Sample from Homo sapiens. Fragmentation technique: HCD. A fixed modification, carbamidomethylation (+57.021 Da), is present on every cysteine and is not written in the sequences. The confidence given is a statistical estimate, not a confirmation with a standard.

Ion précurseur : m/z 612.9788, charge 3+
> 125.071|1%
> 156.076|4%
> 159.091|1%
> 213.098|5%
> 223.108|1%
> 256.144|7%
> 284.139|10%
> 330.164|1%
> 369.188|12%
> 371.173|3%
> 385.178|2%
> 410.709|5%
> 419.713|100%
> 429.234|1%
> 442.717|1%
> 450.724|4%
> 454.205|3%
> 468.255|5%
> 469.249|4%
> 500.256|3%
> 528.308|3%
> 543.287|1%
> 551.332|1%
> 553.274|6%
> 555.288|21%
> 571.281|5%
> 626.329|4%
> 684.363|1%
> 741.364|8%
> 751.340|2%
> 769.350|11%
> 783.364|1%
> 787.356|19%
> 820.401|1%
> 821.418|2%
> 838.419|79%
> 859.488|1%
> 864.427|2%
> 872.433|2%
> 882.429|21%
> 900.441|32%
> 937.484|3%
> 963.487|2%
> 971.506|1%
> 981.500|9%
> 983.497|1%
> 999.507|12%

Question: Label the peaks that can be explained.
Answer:
- 156.076: y1 +H
- 213.098: y2 +G
- 369.188: y4 +GV
- 468.255: y5 +V
- 555.288: y6 +S
- 741.364: y7 +W
- 838.419: y8 +P
- 419.713: y8 2+
- 937.484: y9 +V
- 469.249: y9 2+
- 571.281: b8
- 787.356: b10 +SE
- 900.441: b11 +L
- 999.507: b12 +V
- 820.401: y8-H2O
- 410.709: y8-H2O 2+
- 454.205: b7-H2O
- 553.274: b8-H2O
- 769.350: b10-H2O
- 882.429: b11-H2O
- 981.500: b12-H2O
- 543.287: a8
- 256.144: internal PW-CO
- 284.139: internal PW
- 330.164: internal SEL
- 371.173: internal PWS
- 429.234: internal VSEL
- 626.329: internal PWSVGV
- 159.091: imm. W

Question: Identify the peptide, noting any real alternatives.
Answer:
- AGGTGGAVSELVPWSVGVGH	99%

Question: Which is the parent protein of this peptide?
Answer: Protocadherin alpha-4 (PCDHA4, Q9UN74), residues 570 to 589.

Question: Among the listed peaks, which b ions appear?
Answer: b8, b10, b11 and b12.